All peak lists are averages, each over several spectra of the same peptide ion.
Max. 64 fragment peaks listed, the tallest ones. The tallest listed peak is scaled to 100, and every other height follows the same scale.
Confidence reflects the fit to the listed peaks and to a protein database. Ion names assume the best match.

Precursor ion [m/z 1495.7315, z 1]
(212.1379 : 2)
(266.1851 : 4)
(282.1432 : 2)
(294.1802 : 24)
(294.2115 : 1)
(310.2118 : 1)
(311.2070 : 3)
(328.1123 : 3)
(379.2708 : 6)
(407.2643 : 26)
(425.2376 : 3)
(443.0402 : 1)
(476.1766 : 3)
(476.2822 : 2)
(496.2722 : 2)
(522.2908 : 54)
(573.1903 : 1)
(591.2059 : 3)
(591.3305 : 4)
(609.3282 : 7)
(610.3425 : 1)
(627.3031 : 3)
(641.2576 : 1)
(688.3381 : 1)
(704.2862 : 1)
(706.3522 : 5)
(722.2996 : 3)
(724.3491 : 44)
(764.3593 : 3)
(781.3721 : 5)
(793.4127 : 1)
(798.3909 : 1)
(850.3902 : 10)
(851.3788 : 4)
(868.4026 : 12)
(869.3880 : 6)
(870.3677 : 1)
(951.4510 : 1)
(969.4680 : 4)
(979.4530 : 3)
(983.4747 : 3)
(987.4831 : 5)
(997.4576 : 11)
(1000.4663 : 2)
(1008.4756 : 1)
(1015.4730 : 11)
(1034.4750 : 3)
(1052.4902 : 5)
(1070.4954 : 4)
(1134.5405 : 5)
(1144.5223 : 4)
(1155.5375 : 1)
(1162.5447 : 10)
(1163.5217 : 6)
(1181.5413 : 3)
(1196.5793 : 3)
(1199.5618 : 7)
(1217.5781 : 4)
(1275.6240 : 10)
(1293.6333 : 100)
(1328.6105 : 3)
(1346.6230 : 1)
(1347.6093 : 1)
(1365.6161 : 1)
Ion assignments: 1000.47 is y9; 1196.58 is y11 +PV; 1293.63 is y12 +P; 496.27 is b5; 983.47 is b10; 1070.50 is b11 +S; 1217.58 is b12 +F; 869.39 is y8-H2O; 1275.62 is y12-H2O; 706.35 is b7-H2O; 793.41 is b8-H2O; 1052.49 is b11-H2O; 1199.56 is b12-H2O; 1346.62 is b13-H2O; 294.18 is int. PPV; 310.21 is int. PVL; 407.26 is int. PPVL; 425.24 is int. PVLD; 522.29 is int. PPVLD; 609.33 is int. PPVLDS; 627.30 is int. PVLDSD; 1347.61 is b13-H2O isotope
Sequence: TTPPVLDSDGSFFL
Est. probability: 0.90
Mods: none; Chemical formula: C69H102N14O23; Backbone bonds with an ion: 6 of 13; Order not fixed by the main ion series: P4-V5, L6-G10, F13-L14

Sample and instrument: Fragmentation used: HCD.